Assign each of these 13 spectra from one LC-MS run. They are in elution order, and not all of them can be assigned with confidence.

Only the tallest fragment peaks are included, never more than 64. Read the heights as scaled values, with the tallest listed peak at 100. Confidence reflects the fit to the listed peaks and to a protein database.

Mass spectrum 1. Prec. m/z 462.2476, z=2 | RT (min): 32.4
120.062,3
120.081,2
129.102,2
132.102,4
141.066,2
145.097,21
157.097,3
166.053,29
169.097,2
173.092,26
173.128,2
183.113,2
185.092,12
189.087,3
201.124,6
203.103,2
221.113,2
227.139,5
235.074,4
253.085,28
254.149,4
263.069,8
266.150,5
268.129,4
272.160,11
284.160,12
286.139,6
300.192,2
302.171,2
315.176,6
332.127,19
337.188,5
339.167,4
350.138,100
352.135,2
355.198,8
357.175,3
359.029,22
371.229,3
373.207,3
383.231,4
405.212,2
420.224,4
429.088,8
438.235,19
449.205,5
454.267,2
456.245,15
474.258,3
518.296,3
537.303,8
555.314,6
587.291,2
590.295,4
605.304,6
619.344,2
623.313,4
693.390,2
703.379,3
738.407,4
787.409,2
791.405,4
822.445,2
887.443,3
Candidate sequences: unknown

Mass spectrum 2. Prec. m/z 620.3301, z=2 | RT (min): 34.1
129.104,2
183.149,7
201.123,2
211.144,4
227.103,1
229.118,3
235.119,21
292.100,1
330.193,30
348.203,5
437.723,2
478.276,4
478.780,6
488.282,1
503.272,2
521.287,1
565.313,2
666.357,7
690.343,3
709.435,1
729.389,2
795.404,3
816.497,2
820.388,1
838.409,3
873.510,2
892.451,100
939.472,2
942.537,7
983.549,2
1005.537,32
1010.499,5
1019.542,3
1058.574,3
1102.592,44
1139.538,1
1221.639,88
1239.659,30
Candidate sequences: {"HPLPETAVRGY": "near certain"}
Backbone bonds with an ion: 7 of 10
Fragment annotation:
129.104,2 unassigned
183.149,7 int(PL-CO)
201.123,2 unassigned
211.144,4 int(PL)
227.103,1 int(PE)
229.118,3 unassigned
235.119,21 b2
292.100,1 unassigned
330.193,30 b3-H2O
348.203,5 b3
437.723,2 y8-H2O^2
478.276,4 unassigned
478.780,6 unassigned
488.282,1 unassigned
503.272,2 y9^2
521.287,1 unassigned
565.313,2 y5
666.357,7 y6
690.343,3 unassigned
709.435,1 unassigned
729.389,2 unassigned
795.404,3 y7
816.497,2 unassigned
820.388,1 unassigned
838.409,3 unassigned
873.510,2 unassigned
892.451,100 y8
939.472,2 unassigned
942.537,7 unassigned
983.549,2 b9-H2O
1005.537,32 y9
1010.499,5 unassigned
1019.542,3 unassigned
1058.574,3 b10
1102.592,44 y10
1139.538,1 unassigned
1221.639,88 unassigned
1239.659,30 unassigned

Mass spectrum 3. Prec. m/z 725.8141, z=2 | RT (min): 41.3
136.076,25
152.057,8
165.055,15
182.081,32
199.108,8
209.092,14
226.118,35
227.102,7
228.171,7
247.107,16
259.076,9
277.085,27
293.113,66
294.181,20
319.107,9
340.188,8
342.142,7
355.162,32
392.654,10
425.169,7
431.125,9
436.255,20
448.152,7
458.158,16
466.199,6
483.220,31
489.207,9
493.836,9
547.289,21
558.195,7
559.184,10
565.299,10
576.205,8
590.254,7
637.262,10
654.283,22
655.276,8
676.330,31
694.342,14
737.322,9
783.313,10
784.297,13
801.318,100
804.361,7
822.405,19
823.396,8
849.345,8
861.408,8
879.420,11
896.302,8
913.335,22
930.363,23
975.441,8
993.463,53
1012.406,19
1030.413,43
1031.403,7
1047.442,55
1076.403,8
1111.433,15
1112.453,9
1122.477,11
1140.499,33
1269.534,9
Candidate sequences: {"EPLPQEQGNM[Oxidation]EY": "near certain"}
Backbone bonds with an ion: 9 of 11
Fragment annotation:
136.076,25 Imm-Y
152.057,8 unassigned
165.055,15 unassigned
182.081,32 y1
199.108,8 a2
209.092,14 b2-H2O
226.118,35 unassigned
227.102,7 b2
228.171,7 unassigned
247.107,16 unassigned
259.076,9 unassigned
277.085,27 unassigned
293.113,66 y2-H2O
294.181,20 unassigned
319.107,9 int(GNM[Oxidation])
340.188,8 b3
342.142,7 unassigned
355.162,32 int(PQE)
392.654,10 unassigned
425.169,7 unassigned
431.125,9 unassigned
436.255,20 int(PLPQ)
448.152,7 int(GNM[Oxidation]E)
458.158,16 y3
466.199,6 unassigned
483.220,31 int(PQEQ)
489.207,9 unassigned
493.836,9 unassigned
547.289,21 b5-H2O
558.195,7 unassigned
559.184,10 unassigned
565.299,10 b5
576.205,8 unassigned
590.254,7 unassigned
637.262,10 unassigned
654.283,22 int(PQEQGN)
655.276,8 unassigned
676.330,31 b6-H2O
694.342,14 b6
737.322,9 unassigned
783.313,10 unassigned
784.297,13 unassigned
801.318,100 unassigned
804.361,7 unassigned
822.405,19 b7
823.396,8 unassigned
849.345,8 unassigned
861.408,8 b8-H2O
879.420,11 b8
896.302,8 unassigned
913.335,22 unassigned
930.363,23 unassigned
975.441,8 b9-H2O
993.463,53 b9
1012.406,19 unassigned
1030.413,43 unassigned
1031.403,7 unassigned
1047.442,55 y9-CH4SO
1076.403,8 unassigned
1111.433,15 y9
1112.453,9 unassigned
1122.477,11 b10-H2O
1140.499,33 b10
1269.534,9 b11

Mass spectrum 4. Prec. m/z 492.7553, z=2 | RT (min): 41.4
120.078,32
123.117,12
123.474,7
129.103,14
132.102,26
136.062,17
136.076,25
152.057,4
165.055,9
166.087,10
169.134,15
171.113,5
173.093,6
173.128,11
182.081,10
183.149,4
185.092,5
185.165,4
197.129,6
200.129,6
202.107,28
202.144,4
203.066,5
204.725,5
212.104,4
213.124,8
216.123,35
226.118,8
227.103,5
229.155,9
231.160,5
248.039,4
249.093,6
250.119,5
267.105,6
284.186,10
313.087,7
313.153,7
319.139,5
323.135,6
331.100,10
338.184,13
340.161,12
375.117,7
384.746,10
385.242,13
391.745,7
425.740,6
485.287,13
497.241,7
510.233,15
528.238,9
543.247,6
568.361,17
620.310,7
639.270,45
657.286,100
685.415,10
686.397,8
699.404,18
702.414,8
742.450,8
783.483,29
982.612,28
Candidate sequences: {"NPQSTEPVL": "very likely"}
Backbone bonds with an ion: 5 of 8
Fragment annotation:
120.078,32 unassigned
123.117,12 unassigned
123.474,7 unassigned
129.103,14 unassigned
132.102,26 y1
136.062,17 unassigned
136.076,25 unassigned
152.057,4 unassigned
165.055,9 unassigned
166.087,10 unassigned
169.134,15 unassigned
171.113,5 unassigned
173.093,6 unassigned
173.128,11 unassigned
182.081,10 unassigned
183.149,4 unassigned
185.092,5 unassigned
185.165,4 unassigned
197.129,6 unassigned
200.129,6 unassigned
202.107,28 unassigned
202.144,4 unassigned
203.066,5 unassigned
204.725,5 unassigned
212.104,4 b2
213.124,8 unassigned
216.123,35 unassigned
226.118,8 unassigned
227.103,5 unassigned
229.155,9 unassigned
231.160,5 unassigned
248.039,4 unassigned
249.093,6 unassigned
250.119,5 unassigned
267.105,6 unassigned
284.186,10 unassigned
313.087,7 unassigned
313.153,7 int(PQS)
319.139,5 unassigned
323.135,6 b3-NH3
331.100,10 unassigned
338.184,13 unassigned
340.161,12 b3
375.117,7 unassigned
384.746,10 unassigned
385.242,13 unassigned
391.745,7 unassigned
425.740,6 unassigned
485.287,13 unassigned
497.241,7 unassigned
510.233,15 b5-H2O
528.238,9 b5
543.247,6 unassigned
568.361,17 unassigned
620.310,7 unassigned
639.270,45 b6-H2O
657.286,100 b6
685.415,10 unassigned
686.397,8 unassigned
699.404,18 unassigned
702.414,8 unassigned
742.450,8 unassigned
783.483,29 unassigned
982.612,28 unassigned

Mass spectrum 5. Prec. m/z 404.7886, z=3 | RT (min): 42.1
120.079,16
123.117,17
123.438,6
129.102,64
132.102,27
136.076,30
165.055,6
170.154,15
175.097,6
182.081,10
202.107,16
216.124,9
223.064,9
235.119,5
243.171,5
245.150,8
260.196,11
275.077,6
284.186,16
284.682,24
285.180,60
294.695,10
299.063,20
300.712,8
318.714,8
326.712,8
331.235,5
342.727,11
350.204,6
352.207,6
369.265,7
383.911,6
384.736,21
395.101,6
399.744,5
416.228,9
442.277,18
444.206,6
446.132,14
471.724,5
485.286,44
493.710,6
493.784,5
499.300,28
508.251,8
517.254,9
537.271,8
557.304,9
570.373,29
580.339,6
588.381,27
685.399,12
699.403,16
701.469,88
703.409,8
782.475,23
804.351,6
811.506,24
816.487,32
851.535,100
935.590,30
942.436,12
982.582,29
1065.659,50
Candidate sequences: no peptide assigned

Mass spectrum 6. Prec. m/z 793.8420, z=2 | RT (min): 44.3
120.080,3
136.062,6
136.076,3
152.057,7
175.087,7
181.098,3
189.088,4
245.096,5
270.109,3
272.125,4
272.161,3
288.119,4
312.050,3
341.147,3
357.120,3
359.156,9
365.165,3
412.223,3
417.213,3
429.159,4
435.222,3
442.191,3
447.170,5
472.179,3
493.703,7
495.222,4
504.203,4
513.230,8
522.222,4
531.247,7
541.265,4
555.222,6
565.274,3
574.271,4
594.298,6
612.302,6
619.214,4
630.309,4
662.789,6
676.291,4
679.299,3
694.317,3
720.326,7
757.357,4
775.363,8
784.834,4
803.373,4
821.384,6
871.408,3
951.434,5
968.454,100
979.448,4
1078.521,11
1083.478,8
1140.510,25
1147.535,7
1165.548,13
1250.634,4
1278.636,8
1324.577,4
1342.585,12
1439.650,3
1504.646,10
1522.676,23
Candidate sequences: no reliable match

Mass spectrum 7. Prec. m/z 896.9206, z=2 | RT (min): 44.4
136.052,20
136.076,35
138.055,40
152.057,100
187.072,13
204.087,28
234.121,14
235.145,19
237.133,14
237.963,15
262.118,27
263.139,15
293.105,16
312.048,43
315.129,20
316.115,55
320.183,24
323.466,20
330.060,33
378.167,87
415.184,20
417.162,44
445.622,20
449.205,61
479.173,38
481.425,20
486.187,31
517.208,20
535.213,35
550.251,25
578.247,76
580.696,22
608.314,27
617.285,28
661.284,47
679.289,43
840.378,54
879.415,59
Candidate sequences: no peptide assigned

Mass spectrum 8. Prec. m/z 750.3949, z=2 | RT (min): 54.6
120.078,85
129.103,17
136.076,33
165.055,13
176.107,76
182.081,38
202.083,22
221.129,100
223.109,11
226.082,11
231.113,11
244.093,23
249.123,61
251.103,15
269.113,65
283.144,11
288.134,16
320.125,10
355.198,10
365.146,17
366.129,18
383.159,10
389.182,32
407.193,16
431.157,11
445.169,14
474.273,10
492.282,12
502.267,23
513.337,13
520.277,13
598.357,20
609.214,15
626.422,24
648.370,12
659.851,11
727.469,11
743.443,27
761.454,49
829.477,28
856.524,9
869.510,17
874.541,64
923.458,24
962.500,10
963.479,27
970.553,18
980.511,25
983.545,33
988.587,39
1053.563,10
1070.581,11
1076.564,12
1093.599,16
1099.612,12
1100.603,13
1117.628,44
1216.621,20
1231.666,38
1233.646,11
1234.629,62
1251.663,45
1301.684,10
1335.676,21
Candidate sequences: unidentified

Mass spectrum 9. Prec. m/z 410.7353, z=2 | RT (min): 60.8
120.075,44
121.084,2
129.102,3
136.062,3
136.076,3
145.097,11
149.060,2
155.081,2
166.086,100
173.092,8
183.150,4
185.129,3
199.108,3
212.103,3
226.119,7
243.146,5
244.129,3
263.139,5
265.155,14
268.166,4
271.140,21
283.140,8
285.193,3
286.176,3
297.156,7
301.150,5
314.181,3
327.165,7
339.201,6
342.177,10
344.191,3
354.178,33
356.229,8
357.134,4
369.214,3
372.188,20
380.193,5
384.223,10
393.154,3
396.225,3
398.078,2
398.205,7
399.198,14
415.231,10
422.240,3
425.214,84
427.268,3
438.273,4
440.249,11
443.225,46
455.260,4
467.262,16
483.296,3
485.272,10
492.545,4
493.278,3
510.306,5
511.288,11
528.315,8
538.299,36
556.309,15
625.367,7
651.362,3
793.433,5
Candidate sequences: {"TAAGAALVF": "near certain"}
Backbone bonds with an ion: 7 of 8
Fragment annotation:
120.075,44 unassigned
121.084,2 unassigned
129.102,3 unassigned
136.062,3 unassigned
136.076,3 unassigned
145.097,11 a2
149.060,2 unassigned
155.081,2 b2-H2O
166.086,100 y1
173.092,8 b2
183.150,4 unassigned
185.129,3 int(AL)
199.108,3 unassigned
212.103,3 unassigned
226.119,7 b3-H2O
243.146,5 unassigned
244.129,3 b3
263.139,5 unassigned
265.155,14 y2
268.166,4 unassigned
271.140,21 int(AAGA)
283.140,8 b4-H2O
285.193,3 unassigned
286.176,3 unassigned
297.156,7 unassigned
301.150,5 b4
314.181,3 unassigned
327.165,7 unassigned
339.201,6 unassigned
342.177,10 unassigned
344.191,3 a5
354.178,33 b5-H2O
356.229,8 unassigned
357.134,4 unassigned
369.214,3 unassigned
372.188,20 b5
380.193,5 unassigned
384.223,10 unassigned
393.154,3 unassigned
396.225,3 unassigned
398.078,2 unassigned
398.205,7 unassigned
399.198,14 unassigned
415.231,10 a6
422.240,3 unassigned
425.214,84 b6-H2O
427.268,3 unassigned
438.273,4 unassigned
440.249,11 unassigned
443.225,46 b6
455.260,4 unassigned
467.262,16 unassigned
483.296,3 unassigned
485.272,10 unassigned
492.545,4 unassigned
493.278,3 unassigned
510.306,5 unassigned
511.288,11 unassigned
528.315,8 a7
538.299,36 b7-H2O
556.309,15 b7
625.367,7 unassigned
651.362,3 unassigned
793.433,5 unassigned

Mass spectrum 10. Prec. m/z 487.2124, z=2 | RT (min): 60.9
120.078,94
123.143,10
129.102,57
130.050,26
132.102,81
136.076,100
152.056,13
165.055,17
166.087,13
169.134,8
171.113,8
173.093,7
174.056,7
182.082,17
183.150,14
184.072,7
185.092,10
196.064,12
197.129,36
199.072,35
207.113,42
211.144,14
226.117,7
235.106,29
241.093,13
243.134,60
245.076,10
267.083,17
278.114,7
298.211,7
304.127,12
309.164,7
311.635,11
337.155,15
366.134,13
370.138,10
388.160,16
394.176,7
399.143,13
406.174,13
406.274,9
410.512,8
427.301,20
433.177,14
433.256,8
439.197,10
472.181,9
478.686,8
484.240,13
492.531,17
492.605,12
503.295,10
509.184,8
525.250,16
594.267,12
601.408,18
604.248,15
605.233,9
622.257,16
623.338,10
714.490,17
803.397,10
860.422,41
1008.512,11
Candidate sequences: unidentified

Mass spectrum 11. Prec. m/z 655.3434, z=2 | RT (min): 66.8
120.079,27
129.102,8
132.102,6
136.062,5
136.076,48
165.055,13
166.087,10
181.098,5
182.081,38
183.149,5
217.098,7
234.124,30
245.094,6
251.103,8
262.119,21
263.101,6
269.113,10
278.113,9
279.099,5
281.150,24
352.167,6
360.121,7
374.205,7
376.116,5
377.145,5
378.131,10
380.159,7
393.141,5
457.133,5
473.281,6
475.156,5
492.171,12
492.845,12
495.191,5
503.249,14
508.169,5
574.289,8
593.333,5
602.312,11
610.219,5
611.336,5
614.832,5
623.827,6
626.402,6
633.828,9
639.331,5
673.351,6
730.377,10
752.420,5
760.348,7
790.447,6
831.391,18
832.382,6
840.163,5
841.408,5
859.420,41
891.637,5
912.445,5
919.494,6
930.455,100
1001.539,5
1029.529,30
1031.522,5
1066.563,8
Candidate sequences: {"VPYLEAGEAVVY": "near certain"}
Backbone bonds with an ion: 8 of 11
Fragment annotation:
120.079,27 unassigned
129.102,8 unassigned
132.102,6 unassigned
136.062,5 unassigned
136.076,48 Imm-Y
165.055,13 unassigned
166.087,10 unassigned
181.098,5 unassigned
182.081,38 y1
183.149,5 unassigned
217.098,7 unassigned
234.124,30 unassigned
245.094,6 unassigned
251.103,8 unassigned
262.119,21 unassigned
263.101,6 unassigned
269.113,10 unassigned
278.113,9 unassigned
279.099,5 unassigned
281.150,24 y2
352.167,6 unassigned
360.121,7 unassigned
374.205,7 int(PYL)
376.116,5 unassigned
377.145,5 unassigned
378.131,10 unassigned
380.159,7 unassigned
393.141,5 unassigned
457.133,5 unassigned
473.281,6 b4
475.156,5 unassigned
492.171,12 unassigned
492.845,12 unassigned
495.191,5 unassigned
503.249,14 int(PYLE)
508.169,5 unassigned
574.289,8 int(PYLEA)
593.333,5 unassigned
602.312,11 b5
610.219,5 unassigned
611.336,5 unassigned
614.832,5 unassigned
623.827,6 unassigned
626.402,6 unassigned
633.828,9 unassigned
639.331,5 unassigned
673.351,6 b6
730.377,10 b7
752.420,5 unassigned
760.348,7 unassigned
790.447,6 unassigned
831.391,18 unassigned
832.382,6 unassigned
840.163,5 unassigned
841.408,5 b8-H2O
859.420,41 b8
891.637,5 unassigned
912.445,5 b9-H2O
919.494,6 unassigned
930.455,100 b9
1001.539,5 unassigned
1029.529,30 b10
1031.522,5 unassigned
1066.563,8 unassigned

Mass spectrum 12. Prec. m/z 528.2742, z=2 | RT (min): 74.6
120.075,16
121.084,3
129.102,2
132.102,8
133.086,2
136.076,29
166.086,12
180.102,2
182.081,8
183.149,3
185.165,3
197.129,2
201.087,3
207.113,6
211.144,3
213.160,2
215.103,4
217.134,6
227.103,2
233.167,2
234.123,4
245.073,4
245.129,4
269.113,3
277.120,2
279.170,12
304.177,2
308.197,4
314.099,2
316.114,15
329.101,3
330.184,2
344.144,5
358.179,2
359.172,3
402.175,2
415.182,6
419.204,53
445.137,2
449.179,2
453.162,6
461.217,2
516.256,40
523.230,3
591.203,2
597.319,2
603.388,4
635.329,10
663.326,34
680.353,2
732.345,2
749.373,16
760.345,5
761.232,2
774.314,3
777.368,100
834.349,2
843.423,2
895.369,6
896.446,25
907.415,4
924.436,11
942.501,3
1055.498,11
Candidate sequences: {"RFDPFNFL": "very likely"}
Backbone bonds with an ion: 6 of 7
Fragment annotation:
120.075,16 unassigned
121.084,3 unassigned
129.102,2 unassigned
132.102,8 y1
133.086,2 unassigned
136.076,29 unassigned
166.086,12 unassigned
180.102,2 unassigned
182.081,8 unassigned
183.149,3 unassigned
185.165,3 unassigned
197.129,2 unassigned
201.087,3 unassigned
207.113,6 unassigned
211.144,3 unassigned
213.160,2 unassigned
215.103,4 unassigned
217.134,6 int(PF-CO)
227.103,2 unassigned
233.167,2 unassigned
234.123,4 unassigned
245.073,4 unassigned
245.129,4 int(PF)
269.113,3 unassigned
277.120,2 unassigned
279.170,12 y2
304.177,2 b2
308.197,4 unassigned
314.099,2 unassigned
316.114,15 unassigned
329.101,3 unassigned
330.184,2 unassigned
344.144,5 unassigned
358.179,2 unassigned
359.172,3 int(PFN)
402.175,2 b3-NH3
415.182,6 unassigned
419.204,53 b3
445.137,2 unassigned
449.179,2 unassigned
453.162,6 unassigned
461.217,2 unassigned
516.256,40 b4
523.230,3 unassigned
591.203,2 unassigned
597.319,2 unassigned
603.388,4 unassigned
635.329,10 a5
663.326,34 b5
680.353,2 unassigned
732.345,2 unassigned
749.373,16 a6
760.345,5 b6-NH3
761.232,2 unassigned
774.314,3 unassigned
777.368,100 b6
834.349,2 unassigned
843.423,2 unassigned
895.369,6 unassigned
896.446,25 a7
907.415,4 b7-NH3
924.436,11 b7
942.501,3 unassigned
1055.498,11 unassigned

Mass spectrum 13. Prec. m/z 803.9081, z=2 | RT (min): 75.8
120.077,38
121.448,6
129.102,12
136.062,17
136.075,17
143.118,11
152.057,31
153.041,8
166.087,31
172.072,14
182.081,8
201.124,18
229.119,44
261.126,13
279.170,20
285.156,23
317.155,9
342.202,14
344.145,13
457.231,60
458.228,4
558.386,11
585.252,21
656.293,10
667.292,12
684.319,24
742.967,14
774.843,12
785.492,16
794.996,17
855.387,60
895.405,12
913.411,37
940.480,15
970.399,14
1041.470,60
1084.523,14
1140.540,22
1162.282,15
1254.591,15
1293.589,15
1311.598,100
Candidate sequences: no reliable match

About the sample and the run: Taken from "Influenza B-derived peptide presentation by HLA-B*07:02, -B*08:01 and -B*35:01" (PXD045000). The biological source of the sample is Homo sapiens. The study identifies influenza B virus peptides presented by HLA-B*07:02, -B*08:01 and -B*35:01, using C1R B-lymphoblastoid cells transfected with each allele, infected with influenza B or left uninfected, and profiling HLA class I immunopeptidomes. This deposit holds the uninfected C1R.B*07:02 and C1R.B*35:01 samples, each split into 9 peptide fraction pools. Conditions of this sample: strain: C1R.B*35:01; material: B-lymphoblastoid cells; genotype: transfected with HLA-B*35:01; treatment: uninfected; extract: HLA class I peptides immunopurified with W6/32 antibody; fraction: pool 3. The peptides under study were measured in the absence of a protease digestion step. Run on Q Exactive.